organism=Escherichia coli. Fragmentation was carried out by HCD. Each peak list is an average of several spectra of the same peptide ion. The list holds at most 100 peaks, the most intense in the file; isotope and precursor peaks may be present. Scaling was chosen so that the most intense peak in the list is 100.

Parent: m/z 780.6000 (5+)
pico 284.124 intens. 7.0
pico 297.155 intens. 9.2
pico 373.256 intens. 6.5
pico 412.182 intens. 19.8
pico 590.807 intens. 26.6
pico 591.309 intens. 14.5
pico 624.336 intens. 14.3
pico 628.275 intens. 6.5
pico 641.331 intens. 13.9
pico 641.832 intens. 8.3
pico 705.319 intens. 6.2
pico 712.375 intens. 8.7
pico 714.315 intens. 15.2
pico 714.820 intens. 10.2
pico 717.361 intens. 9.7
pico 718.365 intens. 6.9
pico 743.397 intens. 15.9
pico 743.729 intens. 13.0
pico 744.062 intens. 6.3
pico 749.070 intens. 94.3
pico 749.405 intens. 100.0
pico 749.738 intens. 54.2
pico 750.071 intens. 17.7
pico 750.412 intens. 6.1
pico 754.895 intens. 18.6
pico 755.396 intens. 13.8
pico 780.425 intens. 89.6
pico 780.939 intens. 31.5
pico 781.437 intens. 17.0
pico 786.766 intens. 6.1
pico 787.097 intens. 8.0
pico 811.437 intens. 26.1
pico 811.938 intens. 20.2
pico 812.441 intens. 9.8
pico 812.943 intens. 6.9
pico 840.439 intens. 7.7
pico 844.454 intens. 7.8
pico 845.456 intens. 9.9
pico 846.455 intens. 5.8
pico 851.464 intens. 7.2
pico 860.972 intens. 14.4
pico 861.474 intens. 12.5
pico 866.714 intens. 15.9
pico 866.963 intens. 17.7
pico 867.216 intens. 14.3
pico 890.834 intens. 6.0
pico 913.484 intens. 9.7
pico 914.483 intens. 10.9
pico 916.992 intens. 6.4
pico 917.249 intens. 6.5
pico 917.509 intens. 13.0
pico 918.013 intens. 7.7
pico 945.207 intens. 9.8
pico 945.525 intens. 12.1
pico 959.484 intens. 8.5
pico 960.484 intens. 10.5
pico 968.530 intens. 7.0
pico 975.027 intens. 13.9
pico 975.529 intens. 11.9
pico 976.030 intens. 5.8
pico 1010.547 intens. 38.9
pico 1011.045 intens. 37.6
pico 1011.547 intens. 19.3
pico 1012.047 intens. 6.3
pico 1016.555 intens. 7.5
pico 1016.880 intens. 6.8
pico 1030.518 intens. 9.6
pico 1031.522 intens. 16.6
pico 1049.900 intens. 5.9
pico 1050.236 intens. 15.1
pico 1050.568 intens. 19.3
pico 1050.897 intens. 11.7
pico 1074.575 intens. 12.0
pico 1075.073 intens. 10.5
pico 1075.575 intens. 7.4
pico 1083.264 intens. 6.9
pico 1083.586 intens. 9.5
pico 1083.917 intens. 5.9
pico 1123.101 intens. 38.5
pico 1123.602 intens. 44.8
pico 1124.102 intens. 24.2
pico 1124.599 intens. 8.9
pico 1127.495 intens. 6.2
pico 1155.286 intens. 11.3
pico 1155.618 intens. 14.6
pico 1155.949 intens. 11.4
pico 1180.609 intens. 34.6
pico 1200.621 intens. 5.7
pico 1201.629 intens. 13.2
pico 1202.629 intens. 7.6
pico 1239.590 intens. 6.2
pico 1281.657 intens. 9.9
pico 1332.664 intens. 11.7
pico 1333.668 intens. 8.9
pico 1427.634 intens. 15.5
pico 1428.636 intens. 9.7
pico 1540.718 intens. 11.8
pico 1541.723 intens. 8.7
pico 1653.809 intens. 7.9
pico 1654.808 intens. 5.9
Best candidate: ATEN[+0.9840]GFKVGTYEELIPQ[+0.9840]ADLVINLTPDKQHSDVVR (confidence 0.99)
PTMs: deamidation on N4 and deamidation on Q17
Elemental formula: C172H272N44O59
Bonds covered: 15 of 34
Protein's organism: Escherichia coli
Peaks accounted for: 284.124 = b3-H2O+; 373.256 = y3+; 590.807 = y10++; 591.309 = y10++ iso1; 641.331 = y11++; 641.832 = y11++ iso1; 705.319 = b13-H2O++; 712.375 = y6+; 714.315 = b13++; 714.820 = b13++ iso1; 754.895 = y13++; 755.396 = y13++ iso1; 811.437 = y14++; 811.938 = y14++ iso1; 812.441 = y14++ iso2; 812.943 = y14++ iso3; 840.439 = y7+; 860.972 = y15++; 861.474 = y15++ iso1; 917.509 = y16++; 918.013 = y16++ iso1; 968.530 = y8+; 975.027 = y17++; 975.529 = y17++ iso1; 976.030 = y17++ iso2; 1010.547 = y18++; 1011.045 = y18++ iso1; 1011.547 = y18++ iso2; 1012.047 = y18++ iso3; 1180.609 = y10+; 1281.657 = y11+; 1427.634 = b13+; 1428.636 = b13+ iso1; 1540.718 = b14+; 1541.723 = b14+ iso1; 1653.809 = b15+; 1654.808 = b15+ iso1